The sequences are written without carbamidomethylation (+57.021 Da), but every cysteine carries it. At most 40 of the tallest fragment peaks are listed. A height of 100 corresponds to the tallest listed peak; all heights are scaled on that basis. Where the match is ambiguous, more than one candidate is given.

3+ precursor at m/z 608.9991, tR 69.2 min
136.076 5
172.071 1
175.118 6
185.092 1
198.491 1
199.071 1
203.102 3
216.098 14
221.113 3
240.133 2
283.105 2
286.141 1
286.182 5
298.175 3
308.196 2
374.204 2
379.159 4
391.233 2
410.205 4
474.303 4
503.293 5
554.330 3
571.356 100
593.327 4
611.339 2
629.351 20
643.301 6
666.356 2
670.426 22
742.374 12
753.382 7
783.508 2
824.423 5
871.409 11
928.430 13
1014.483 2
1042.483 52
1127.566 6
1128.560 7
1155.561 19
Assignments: internal-GN (172.07), y1 (175.12), internal-PS (185.09), internal-VEG (286.14), y5²⁺ (286.18), internal-PSL (298.18), y4 (474.30), y5-NH3 (554.33), y5 (571.36), b5 (643.30), y6 (670.43), b6 (742.37), y7 (783.51), b7 (871.41), b8 (928.43), a9 (1014.48), b9 (1042.48), a10 (1127.57), a10 M+1 (1128.56), b10 (1155.56)
Leading candidate: DLREEVEGNIVPSLVR
Posterior probability: 99%
Competing matches: n/a
Formula: C78H133N23O27; Calculated monoisotopic mass: 1823.9741 Da; Precursor mass error: +0.7 ppm; Explained intensity: 76%; Bond coverage: 9 of 15; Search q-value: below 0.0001; From protein: Fatty acid synthase subunit beta (SMACR_00840, A0A8S8ZKQ6); Precursor neutral mass: 1823.975 Da

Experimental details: In terms of species, the sample is from Sordaria macrospora. Sample details: strain: R19027 (wild type); genotype: wild type; genome: PRJNA391581; material: mycelium; time: 7 days; medium: BMM liquid medium; method: trypsin digestion, pH 8. Enzyme used for proteolysis: trypsin.